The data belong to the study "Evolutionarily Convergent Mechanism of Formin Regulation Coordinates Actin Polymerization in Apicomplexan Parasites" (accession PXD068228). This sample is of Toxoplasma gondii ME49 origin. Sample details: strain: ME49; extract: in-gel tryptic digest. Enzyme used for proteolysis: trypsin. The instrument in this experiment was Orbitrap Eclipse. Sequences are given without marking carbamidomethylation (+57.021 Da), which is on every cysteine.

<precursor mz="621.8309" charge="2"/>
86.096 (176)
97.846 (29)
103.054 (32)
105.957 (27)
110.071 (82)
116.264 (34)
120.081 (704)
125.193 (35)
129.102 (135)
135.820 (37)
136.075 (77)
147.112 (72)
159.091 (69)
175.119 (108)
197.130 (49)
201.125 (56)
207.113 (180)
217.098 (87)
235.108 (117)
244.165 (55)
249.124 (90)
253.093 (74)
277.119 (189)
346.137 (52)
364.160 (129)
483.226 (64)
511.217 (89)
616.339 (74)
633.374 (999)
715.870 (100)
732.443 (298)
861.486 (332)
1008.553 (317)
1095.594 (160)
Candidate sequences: {"FSFEVPTFLR": "firm"}
Mods: none
Elemental formula: C61H87N13O15
Theoretical neutral mass: 1241.6445 Da
From protein: Bacterial alpha-2-macroglobulin MG10 domain-containing protein (TGME49_288000, S8EWM8)
Location: 1262-1271
Neutral mass: 1241.647 Da
Residues whose order the peaks leave open: P6-L9
Identified fragments: 175.12 is y1, 633.37 is y5, 732.44 is y6, 861.49 is y7, 1008.55 is y8, 1095.59 is y9, 235.11 is b2, 511.22 is b4, 217.10 is b2-H2O, 207.11 is a2, 483.23 is a4, 197.13 is internal-VP, 249.12 is internal-TF, 277.12 is internal-FE, 86.10 is Imm-L/I, 120.08 is Imm-F